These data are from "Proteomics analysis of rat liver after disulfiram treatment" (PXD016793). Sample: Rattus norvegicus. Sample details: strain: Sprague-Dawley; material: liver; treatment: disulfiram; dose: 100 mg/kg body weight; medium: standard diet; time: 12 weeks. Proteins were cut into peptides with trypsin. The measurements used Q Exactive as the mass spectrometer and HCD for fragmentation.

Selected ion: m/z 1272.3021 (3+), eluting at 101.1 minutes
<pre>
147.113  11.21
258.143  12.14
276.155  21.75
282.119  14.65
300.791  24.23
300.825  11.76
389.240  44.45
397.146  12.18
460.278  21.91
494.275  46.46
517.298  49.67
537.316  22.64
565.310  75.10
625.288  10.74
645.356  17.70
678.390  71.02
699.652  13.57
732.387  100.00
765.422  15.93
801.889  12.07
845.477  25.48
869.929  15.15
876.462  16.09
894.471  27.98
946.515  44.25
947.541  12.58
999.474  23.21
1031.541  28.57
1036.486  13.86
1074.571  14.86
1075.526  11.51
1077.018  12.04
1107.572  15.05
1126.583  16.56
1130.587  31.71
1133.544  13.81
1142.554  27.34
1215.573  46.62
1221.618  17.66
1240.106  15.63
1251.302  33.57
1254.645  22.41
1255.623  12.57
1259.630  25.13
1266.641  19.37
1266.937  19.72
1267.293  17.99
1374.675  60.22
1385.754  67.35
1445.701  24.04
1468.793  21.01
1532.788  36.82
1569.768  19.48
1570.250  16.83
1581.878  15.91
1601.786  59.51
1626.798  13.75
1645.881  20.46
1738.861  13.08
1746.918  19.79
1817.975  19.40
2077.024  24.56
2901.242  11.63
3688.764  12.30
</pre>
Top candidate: VISH[Carbamidomethyl]AISEHVEDAGVHSGDATLM[Oxidation]LPTQTISQGAIEK
Reliability: likely, 65%
Other candidates: [Carbamidomethyl]-VISHAISEHVEDAGVHSGDATLM[Oxidation]LPTQTISQGAIEK - unlikely, 5%; something else - unlikely, 30%
The doubt is over which residue is modified.
Measured neutral mass: 3813.884 Da
Labelled peaks under the best match: y7 at 732.387 | b5 at 565.310 | b6 at 678.390 | y13 at 1385.754 | b12 at 1374.675 | b15 at 1601.786 | y5 at 517.298 | b23^2 at 1215.573 | b4 at 494.275 | y3 at 389.240 | y9 at 946.515 | y14 at 1532.788 | b10 at 1130.587 | b9 at 1031.541 | b8 at 894.471 | y8 at 845.477 | b11 at 1259.630 | y20 at 2077.024 | b13 at 1445.701 | b19^2 at 999.474 | a5 at 537.316 | y12-H2O at 1254.645 | y4 at 460.278 | y2 at 276.155 | y14-CH4SO at 1468.793 | y15 at 1645.881 | y16 at 1746.918 | y17 at 1817.975 | precursor-NH3^3 at 1266.641 | y6 at 645.356 | b8-H2O at 876.462 | b7 at 765.422 | y15-CH4SO at 1581.878 | b16^2 at 869.929 | y21^2 at 1107.572 | y10 at 1074.571 | int. SH[Carbamidomethyl] at 282.119 | b16 at 1738.861 | int. HSGD at 397.146 | y2-H2O at 258.143 | y1 at 147.113